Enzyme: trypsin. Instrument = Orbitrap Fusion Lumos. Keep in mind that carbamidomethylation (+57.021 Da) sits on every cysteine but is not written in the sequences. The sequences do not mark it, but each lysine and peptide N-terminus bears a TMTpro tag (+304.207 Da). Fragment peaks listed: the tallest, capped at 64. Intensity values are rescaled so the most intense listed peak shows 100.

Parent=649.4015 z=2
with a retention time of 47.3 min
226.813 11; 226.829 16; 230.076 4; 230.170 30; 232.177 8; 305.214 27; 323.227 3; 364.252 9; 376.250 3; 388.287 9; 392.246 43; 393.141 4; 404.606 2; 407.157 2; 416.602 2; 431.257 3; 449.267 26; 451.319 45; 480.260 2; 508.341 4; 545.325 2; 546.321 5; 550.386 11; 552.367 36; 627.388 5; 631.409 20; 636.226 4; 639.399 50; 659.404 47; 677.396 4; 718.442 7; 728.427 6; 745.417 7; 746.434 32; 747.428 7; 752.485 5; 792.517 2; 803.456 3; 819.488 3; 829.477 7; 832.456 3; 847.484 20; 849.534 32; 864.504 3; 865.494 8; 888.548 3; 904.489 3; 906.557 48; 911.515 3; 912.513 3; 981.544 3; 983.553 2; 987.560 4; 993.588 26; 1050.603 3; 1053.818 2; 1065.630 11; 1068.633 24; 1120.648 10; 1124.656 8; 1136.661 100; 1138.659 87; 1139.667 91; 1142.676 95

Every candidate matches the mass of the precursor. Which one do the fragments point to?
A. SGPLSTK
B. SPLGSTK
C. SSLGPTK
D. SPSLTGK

SGPLSTK (A). The b and y ions that match come to 12 for A, 8 for B, 6 for C and 5 for D.

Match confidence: firm
Annotated peaks: 305.214 [whole tag]; 364.252 [a1]; 392.246 [b1]; 431.257 [b2-H2O]; 449.267 [b2]; 451.319 [y1]; 546.321 [b3]; 552.367 [y2]; 631.409 [a4]; 639.399 [y3]; 659.404 [b4]; 718.442 [a5]; 728.427 [b5-H2O]; 746.434 [b5]; 752.485 [y4]; 819.488 [a6]; 829.477 [b6-H2O]; 847.484 [b6]; 849.534 [y5]; 888.548 [y6-H2O]; 906.557 [y6]